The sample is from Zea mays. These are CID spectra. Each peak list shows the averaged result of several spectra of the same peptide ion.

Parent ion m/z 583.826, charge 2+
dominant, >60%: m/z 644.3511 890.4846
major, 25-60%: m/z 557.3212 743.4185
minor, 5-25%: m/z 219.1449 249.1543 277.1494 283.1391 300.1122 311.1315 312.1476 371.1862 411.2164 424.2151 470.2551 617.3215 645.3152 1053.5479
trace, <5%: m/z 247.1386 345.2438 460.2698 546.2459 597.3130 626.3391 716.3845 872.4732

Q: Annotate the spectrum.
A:
- 345.2438: y3 +VVK
- 460.2698: y4 +D
- 557.3212: y5 +P
- 644.3511: y6 +S
- 743.4185: y7 +V
- 890.4846: y8 +F
- 1053.5479: y9 +Y
- 277.1494: b2 +IY
- 424.2151: b3 +F
- 626.3391: y6-18
- 872.4732: y8-18
- 249.1543: a2
- 219.1449: internal-FV-28
- 247.1386: internal-FV
- 283.1391: internal-YF-28
- 300.1122: internal-SPD
- 311.1315: internal-YF
- 312.1476: internal-PDV
- 411.2164: internal-PDVV

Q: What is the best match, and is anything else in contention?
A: {"IYFVSPDVVK": "secure, 99%"}

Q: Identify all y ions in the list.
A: y3, y4, y5, y6, y7, y8 and y9.

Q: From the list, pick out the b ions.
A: b2 and b3.

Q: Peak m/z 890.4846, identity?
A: m/z: 890.4846 | Ion: y8 | Description: the last 8 residues (FVSPDVVK), charge 1+